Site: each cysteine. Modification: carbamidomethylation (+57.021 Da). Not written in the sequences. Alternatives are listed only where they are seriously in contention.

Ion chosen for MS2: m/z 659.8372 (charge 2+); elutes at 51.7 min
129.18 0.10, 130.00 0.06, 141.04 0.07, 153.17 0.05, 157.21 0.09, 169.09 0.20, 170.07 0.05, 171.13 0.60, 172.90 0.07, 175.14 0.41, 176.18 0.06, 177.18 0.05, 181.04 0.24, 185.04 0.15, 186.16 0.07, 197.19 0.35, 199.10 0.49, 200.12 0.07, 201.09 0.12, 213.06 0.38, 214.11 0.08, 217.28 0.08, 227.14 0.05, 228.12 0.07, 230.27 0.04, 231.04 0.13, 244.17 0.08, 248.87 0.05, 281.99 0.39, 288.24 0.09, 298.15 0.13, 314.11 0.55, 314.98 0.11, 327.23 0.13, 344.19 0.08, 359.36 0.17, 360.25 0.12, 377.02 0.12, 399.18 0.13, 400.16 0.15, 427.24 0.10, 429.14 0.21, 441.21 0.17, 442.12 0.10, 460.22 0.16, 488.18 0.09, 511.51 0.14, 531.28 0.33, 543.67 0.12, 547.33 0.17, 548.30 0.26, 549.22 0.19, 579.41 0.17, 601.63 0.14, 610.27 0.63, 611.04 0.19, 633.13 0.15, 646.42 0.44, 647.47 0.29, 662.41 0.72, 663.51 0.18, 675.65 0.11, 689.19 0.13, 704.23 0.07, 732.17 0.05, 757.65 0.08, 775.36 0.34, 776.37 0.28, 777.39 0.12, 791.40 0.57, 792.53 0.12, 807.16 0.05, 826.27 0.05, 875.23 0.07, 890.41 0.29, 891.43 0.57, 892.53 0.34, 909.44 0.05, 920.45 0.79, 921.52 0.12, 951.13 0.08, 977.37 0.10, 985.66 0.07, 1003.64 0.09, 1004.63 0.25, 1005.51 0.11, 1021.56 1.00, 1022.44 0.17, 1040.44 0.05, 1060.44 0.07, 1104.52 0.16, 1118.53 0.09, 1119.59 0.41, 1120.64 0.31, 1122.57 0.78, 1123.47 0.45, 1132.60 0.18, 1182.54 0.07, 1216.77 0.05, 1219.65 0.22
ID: VPTTEEMATALR
Certainty: 0.99
Mods: none
Formula: C55H95N15O20S
Precursor error: -0.0 ppm
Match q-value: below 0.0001
Protein match: 5-methyltetrahydropteroyltriglutamate--homocysteine methyltransferase (metE, A0R6Q9)
Location: 715-726
Observed mass: 1317.660 Da
Labelled peaks: 157.21 (y1-H2O+) | 169.09 (a2+) | 175.14 (y1+) | 197.19 (b2+) | 288.24 (y2+) | 298.15 (b3+) | 359.36 (y3+) | 399.18 (b4+) | 460.22 (y4+) | 511.51 (y9++) | 531.28 (y5+) | 610.27 (y11++) | 662.41 (y6+) | 663.51 (y6+ isotope) | 791.40 (y7+) | 792.53 (y7+ isotope) | 920.45 (y8+) | 921.52 (y8+ isotope) | 1021.56 (y9+) | 1022.44 (y9+ isotope) | 1104.52 (y10-H2O+) | 1122.57 (y10+) | 1123.47 (y10+ isotope) | 1219.65 (y11+)

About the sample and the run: Biological source: Mycolicibacterium smegmatis. Conditions of this sample: material: whole cells; medium: Middlebrook 7H9; time: mid-exponential phase (OD600 0.8); genotype: wild type. Digestion of the proteins employed trypsin. Acquired on Orbitrap Fusion. Fragment tolerance: 0.5 m/z.